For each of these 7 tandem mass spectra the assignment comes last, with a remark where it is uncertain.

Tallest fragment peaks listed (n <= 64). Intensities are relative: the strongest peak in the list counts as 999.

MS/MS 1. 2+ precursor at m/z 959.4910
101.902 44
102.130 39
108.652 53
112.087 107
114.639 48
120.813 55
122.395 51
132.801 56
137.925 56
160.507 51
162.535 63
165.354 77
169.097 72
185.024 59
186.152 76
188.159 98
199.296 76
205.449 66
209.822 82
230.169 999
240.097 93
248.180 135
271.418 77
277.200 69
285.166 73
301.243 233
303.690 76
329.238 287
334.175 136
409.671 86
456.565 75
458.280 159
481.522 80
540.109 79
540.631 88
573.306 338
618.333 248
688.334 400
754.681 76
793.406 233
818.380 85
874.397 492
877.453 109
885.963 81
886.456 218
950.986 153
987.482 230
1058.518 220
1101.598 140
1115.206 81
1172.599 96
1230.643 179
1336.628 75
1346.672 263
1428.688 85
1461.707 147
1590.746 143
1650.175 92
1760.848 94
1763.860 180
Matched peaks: none made
Putative IDs: no reliable match

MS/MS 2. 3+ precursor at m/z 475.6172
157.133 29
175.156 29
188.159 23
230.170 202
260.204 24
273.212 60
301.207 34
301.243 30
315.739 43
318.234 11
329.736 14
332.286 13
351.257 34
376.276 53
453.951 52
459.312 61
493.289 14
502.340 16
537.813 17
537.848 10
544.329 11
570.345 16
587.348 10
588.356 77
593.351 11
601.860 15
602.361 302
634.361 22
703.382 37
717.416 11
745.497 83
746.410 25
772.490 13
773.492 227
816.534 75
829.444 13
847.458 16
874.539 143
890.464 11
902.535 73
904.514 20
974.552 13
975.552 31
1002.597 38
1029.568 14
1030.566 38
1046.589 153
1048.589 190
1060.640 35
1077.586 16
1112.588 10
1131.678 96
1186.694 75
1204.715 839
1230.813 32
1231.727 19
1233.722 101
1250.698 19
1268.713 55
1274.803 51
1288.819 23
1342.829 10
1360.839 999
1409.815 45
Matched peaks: none made
Putative IDs: unassigned

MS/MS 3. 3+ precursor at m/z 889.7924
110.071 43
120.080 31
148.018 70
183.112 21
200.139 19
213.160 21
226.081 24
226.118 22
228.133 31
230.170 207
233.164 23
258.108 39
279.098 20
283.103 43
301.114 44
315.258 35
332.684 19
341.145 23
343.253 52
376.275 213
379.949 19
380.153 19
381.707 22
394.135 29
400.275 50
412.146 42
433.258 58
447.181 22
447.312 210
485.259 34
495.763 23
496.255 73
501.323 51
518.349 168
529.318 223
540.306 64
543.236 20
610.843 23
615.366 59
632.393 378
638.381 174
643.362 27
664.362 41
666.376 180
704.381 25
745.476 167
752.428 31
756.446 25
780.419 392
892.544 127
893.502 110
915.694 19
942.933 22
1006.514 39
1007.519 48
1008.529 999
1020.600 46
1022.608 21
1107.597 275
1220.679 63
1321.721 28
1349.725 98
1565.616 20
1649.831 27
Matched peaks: none made
Putative IDs: no peptide assigned

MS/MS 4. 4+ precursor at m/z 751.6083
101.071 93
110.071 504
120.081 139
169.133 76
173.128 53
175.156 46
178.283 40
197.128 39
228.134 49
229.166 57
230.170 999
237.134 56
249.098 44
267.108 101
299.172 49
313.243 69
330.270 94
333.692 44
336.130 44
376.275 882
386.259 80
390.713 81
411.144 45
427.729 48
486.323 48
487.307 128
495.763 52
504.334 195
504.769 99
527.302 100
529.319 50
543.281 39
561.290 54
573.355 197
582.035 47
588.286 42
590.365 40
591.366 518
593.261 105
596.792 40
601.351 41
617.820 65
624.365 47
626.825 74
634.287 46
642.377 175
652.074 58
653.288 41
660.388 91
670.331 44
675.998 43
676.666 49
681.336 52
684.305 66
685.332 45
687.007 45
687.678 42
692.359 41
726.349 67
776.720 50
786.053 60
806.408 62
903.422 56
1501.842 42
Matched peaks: none made
Putative IDs: unidentified

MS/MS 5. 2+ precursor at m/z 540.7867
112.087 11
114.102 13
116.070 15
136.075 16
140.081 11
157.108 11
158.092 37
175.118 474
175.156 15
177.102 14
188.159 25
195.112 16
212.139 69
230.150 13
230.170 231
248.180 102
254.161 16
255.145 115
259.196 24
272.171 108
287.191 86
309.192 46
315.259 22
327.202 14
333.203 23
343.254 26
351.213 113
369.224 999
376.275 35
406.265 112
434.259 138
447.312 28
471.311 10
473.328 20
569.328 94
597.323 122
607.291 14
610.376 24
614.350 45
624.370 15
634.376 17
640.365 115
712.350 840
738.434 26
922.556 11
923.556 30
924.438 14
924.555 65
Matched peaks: y(1) +R 175.118; y(2) +P 272.171; y(3) +P 369.224; b(1) +[+229.1629]-G 287.191; b(2) +F 434.259; b(3) +Y 597.323; b(4) +D 712.350; y(1)-H2O 157.108; y(1)-NH3 158.092; y(2)-H2O 254.161; y(2)-NH3 255.145; y(3)-H2O 351.213; a(1) 259.196; a(2) 406.265; a(3) 569.328; internal PP 195.112; immonium R-NH3 112.087; immonium Y 136.075; tag ion 230.170
Putative IDs:
  [+229.1629]-GFYDPPR | 0.85
  another sequence or form | 0.15
Chemical formula: C48[13C]4H74N11[15N]O13; Matched intensity: 80%; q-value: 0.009; Residues the ladder does not order: none

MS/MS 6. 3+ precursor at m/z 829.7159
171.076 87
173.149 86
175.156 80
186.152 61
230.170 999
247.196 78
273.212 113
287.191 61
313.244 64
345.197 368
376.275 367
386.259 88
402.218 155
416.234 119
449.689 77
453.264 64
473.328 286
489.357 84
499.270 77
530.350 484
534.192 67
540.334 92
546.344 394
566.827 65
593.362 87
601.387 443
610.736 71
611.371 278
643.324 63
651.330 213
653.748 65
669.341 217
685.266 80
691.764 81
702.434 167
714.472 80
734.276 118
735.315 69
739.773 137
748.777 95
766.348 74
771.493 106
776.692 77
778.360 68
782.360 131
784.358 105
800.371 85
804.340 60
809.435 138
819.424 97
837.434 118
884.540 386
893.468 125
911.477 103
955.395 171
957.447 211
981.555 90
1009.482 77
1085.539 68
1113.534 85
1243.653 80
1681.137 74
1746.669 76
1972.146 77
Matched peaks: none made
Putative IDs: not identified

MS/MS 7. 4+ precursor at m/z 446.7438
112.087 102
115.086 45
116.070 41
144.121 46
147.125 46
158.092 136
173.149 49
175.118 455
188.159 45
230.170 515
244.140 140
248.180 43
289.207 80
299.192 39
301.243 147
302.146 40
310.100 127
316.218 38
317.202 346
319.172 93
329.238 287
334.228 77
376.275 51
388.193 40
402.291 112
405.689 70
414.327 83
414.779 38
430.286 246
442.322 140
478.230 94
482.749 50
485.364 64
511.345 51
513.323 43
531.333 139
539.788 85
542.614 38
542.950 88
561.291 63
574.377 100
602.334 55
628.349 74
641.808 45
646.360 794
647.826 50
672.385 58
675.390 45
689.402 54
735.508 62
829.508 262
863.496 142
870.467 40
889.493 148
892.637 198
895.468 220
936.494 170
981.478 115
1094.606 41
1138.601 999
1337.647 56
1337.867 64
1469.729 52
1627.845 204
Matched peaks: none made
Putative IDs: unknown

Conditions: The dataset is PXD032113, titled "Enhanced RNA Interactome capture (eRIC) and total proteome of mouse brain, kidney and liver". This sample is of Mus musculus origin. Ex vivo enhanced RNA interactome capture (eRIC) was used to define the RNA-bound proteomes of mouse brain, kidney and liver, comparing UV-crosslinked organ cryosections with non-crosslinked controls and with the total proteome input. Cleavage enzyme: trypsin. What were the spectra measured on? Orbitrap Fusion Lumos.